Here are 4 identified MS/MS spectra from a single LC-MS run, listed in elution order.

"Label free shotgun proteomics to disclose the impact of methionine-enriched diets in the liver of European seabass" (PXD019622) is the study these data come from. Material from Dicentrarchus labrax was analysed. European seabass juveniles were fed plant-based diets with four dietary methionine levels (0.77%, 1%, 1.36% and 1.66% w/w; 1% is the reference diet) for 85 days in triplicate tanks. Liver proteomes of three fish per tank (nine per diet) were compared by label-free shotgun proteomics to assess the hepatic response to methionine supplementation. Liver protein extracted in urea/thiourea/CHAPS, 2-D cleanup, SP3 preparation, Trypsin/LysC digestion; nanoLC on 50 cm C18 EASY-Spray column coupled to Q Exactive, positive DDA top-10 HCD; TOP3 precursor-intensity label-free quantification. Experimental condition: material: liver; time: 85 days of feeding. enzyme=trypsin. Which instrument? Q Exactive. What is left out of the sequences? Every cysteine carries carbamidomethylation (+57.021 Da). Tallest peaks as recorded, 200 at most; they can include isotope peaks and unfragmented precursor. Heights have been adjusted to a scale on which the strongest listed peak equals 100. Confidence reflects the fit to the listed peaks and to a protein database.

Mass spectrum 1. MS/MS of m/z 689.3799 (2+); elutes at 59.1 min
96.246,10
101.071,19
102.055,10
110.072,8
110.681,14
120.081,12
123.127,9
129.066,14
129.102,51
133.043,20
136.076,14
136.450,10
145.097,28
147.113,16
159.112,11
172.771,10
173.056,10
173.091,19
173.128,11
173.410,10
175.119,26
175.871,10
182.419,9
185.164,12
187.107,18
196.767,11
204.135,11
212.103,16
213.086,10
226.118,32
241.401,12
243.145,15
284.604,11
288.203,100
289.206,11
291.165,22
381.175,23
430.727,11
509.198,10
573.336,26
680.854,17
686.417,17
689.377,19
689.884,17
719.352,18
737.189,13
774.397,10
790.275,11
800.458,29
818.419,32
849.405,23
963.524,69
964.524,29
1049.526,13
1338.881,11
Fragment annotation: 175.119: y1 +R, 288.203: y2 +L, 573.336: y5 +GLD, 686.417: y6 +L, 800.458: y7 +N, 963.524: y8 +Y, 173.091: b2 +TA, 145.097: a2, 680.854: p-NH3++, 689.377: p++, 136.076: imm. Y, 289.206: y2 13C, 689.884: p++ 13C, 964.524: y8 13C
Interpretation: TANKYNLGLDLR
Assignment confidence: secure
Elemental formula: C60H100N18O19

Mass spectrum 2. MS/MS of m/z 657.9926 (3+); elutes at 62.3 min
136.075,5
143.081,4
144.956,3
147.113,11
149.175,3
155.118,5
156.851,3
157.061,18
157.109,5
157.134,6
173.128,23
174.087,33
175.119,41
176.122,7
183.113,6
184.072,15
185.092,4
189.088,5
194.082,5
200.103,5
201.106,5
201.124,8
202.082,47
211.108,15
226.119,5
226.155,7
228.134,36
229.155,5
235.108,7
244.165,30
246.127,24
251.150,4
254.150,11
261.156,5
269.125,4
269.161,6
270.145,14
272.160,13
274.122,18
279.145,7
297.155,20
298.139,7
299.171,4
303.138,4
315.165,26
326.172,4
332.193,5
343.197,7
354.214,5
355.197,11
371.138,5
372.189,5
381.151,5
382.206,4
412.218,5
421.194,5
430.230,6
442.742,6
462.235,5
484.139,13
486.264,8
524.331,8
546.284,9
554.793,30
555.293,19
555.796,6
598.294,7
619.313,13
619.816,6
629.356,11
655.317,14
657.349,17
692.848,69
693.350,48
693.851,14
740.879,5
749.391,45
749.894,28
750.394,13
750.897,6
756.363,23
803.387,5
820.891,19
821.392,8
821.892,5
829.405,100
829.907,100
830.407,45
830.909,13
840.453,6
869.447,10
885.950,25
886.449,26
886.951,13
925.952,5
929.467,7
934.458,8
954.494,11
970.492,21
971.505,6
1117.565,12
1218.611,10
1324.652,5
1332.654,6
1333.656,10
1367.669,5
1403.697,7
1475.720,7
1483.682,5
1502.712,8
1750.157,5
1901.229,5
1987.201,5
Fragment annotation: 175.119: y1 +R, 486.264: y8++, 554.793: y9++ +H, 619.313: y10++ +E, 692.848: y11++ +F, 749.391: y12++ +I, 829.405: y13++ +C, 885.950: y14++ +I, 929.467: y15++ +S, 202.082: b2 +NS, 315.165: b3 +I, 157.109: y1-H2O, 524.331: y4-NH3, 840.453: y7-NH3, 954.494: y8-NH3, 546.284: y9-NH3++, 1367.669: y11-NH3, 740.879: y12-NH3++, 820.891: y13-NH3++, 184.072: b2-H2O, 297.155: b3-H2O, 298.139: b3-NH3, 174.087: a2, 173.128: SI-CO internal, 183.113: SI-H2O internal, 201.124: SI internal, 226.119: QP internal, 246.127: IC-CO internal, 274.122: IC internal, 381.151: EHN internal, 176.122: y1 13C, 555.293: y9++ 13C, 555.796: y9++ 13C2, 619.816: y10++ 13C, 693.350: y11++ 13C, 693.851: y11++ 13C2, 749.894: y12++ 13C, 750.394: y12++ 13C2, 750.897: y12++ 13C3, 821.392: y13-NH3++ 13C, 821.892: y13-NH3++ 13C2, 829.907: y13++ 13C, 830.407: y13++ 13C2, 830.909: y13++ 13C3, 886.449: y14++ 13C, 886.951: y14++ 13C2
Interpretation: NSICIFEHNMGQPLRR
Assignment confidence: secure
Elemental formula: C83H134N28O24S2
Probable co-eluting peptide: VQASLAANTFTITGHAENK [z=3] - 147.113: y1, 228.134: b2, 261.156: y2, 299.171: b3, 598.294: y5, 655.317: y6, 756.363: y7, 869.447: y8, 970.492: y9, 1117.565: y10, 1218.611: y11, 1332.654: y12, 1403.697: y13

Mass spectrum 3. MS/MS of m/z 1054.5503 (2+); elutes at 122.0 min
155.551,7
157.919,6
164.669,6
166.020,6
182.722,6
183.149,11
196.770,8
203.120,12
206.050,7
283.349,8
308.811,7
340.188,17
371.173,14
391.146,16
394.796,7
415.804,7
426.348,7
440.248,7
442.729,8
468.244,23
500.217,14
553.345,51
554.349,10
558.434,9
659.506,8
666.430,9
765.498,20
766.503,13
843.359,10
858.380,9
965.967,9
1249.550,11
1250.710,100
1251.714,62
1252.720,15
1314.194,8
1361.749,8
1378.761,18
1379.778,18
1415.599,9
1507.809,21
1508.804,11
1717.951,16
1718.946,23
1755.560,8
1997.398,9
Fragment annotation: 553.345: y5, 666.430: y6 +L, 765.498: y7 +V, 1250.710: y12, 1378.761: y13 +Q, 1507.809: y14 +E, 1717.951: y16 +PL, 391.146: b3 +MVC, 858.380: b7, 1361.749: y13-NH3, 203.120: a2, 340.188: PLE internal, 371.173: CPL internal, 468.244: PLEQ internal, 500.217: CPLE internal, 554.349: y5 13C, 766.503: y7 13C, 1251.714: y12 13C, 1252.720: y12 13C2, 1508.804: y14 13C, 1718.946: y16 13C
Interpretation: MVCPLEQPSSVDVLPALPR
Assignment confidence: probable
Elemental formula: C92H154N24O28S2

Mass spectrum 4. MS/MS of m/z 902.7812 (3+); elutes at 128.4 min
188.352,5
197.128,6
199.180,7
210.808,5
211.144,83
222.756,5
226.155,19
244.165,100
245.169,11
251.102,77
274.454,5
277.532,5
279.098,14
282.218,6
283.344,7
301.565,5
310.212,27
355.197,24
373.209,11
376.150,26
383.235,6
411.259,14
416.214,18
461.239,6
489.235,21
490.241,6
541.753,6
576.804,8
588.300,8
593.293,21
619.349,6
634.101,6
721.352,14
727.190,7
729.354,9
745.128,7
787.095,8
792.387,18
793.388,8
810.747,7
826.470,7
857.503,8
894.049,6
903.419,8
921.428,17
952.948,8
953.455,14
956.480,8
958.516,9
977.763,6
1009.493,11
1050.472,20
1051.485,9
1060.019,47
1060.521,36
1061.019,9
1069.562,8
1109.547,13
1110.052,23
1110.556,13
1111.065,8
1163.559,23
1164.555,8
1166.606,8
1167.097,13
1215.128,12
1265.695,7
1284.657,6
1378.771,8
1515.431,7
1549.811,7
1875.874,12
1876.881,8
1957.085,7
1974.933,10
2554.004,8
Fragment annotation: 244.165: y2 +PK, 373.209: y3 +E, 593.293: y5 +GY, 721.352: y6 +Q, 792.387: y7 +A, 921.428: y8 +E, 1050.472: y9 +E, 1163.559: y10 +L, 952.948: y16++, 1009.493: y17++ +L, 1060.019: y18++ +T, 1109.547: y19++ +V, 279.098: b2 +DY, 376.150: b3 +P, 489.235: b4 +L, 588.300: b5 +V, 226.155: y2-H2O, 355.197: y3-H2O, 251.102: a2, 461.239: a4, 211.144: PL internal, 310.212: PLV internal, 411.259: PLVT internal, 245.169: y2 13C, 490.241: b4 13C, 793.388: y7 13C, 953.455: y16++ 13C, 1060.521: y18++ 13C, 1061.019: y18++ 13C2, 1110.052: y19++ 13C, 1110.556: y19++ 13C2, 1111.065: y19++ 13C3, 1164.555: y10 13C
Interpretation: DYPLVTLNEDRNILEEAQGYEPK
Assignment confidence: secure
Elemental formula: C119H184N30O42